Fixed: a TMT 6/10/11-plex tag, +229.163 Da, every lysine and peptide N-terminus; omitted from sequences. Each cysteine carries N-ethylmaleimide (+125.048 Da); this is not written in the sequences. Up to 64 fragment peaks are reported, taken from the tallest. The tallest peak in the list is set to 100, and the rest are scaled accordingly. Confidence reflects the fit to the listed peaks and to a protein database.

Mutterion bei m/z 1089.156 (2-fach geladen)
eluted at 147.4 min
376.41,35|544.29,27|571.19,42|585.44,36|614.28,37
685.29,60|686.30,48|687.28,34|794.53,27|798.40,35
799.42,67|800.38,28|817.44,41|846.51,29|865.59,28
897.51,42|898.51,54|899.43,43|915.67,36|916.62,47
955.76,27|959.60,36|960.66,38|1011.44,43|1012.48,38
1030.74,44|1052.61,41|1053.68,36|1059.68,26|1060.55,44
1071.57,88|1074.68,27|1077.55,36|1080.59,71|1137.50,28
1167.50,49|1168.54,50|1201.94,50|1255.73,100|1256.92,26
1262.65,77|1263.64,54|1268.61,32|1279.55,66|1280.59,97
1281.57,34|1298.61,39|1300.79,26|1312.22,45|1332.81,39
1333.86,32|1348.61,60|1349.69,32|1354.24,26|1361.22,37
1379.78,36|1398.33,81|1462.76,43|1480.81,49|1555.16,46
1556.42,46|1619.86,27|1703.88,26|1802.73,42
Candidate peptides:
  NIQLFNTSDLISILK 0.98
Modified residues: only the fixed ones | Chemical formula: C94[13C]8H171N21[15N]2O28 | Calculated mass: 2176.2873 Da | Cleavages seen: 7 of 14 | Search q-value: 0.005 | Stretches of unproven order: N1-Q3, L4-F5, L10-L14
Fragment assignments:
  376.41 y1
  915.67 y6
  1030.74 y7
  1332.81 y10
  585.44 b3
  959.60 b6
  1060.55 b7
  1262.65 b9
  1703.88 y13-NH3
  1263.64 b9 isotope
  1333.86 y10 isotope

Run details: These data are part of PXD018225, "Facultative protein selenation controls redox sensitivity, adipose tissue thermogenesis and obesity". Source organism: Mus musculus. The proteins were cleaved with trypsin. Mass spectrometer LTQ Orbitrap Velos, fragmentation CID. Fragments were measured at unit resolution, so match them within 0.5 m/z.